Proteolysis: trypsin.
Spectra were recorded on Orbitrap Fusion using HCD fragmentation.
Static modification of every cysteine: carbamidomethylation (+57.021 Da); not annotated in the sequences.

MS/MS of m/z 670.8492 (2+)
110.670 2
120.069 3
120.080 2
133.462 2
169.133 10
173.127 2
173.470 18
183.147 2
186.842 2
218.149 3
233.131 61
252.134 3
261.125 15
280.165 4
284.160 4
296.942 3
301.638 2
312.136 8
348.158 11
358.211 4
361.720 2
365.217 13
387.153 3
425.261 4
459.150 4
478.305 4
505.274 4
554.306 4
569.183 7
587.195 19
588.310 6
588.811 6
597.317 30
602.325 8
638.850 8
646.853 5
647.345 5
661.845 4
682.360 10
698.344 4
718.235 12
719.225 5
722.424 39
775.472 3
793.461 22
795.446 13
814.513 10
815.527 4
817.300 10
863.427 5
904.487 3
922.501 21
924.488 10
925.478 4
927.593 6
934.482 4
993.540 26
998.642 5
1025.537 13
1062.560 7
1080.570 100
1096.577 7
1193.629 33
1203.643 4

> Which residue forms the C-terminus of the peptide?
Residue: lysine (K).

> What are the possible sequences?
M(ox)ISAEAPFLFAK [0.99]

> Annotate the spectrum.
218.149 [y2], 365.217 [y3], 478.305 [y4], 722.424 [y6], 361.720 [y6^2], 793.461 [y7], 922.501 [y8], 993.540 [y9], 1080.570 [y10], 261.125 [b2], 348.158 [b3], 904.487 [y8-H2O], 1062.560 [y10-H2O], 588.811 [y11-NH3^2], 284.160 [b3-CH4SO], 233.131 [a2], 638.850 [parent-CH4SO^2], 661.845 [parent-H2O^2], 358.211 [internal-PFL], 120.080 [imm. F]

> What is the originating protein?
CCAAT-binding factor complex subunit Php5 (php5, B6JXD4), residues 82 to 93.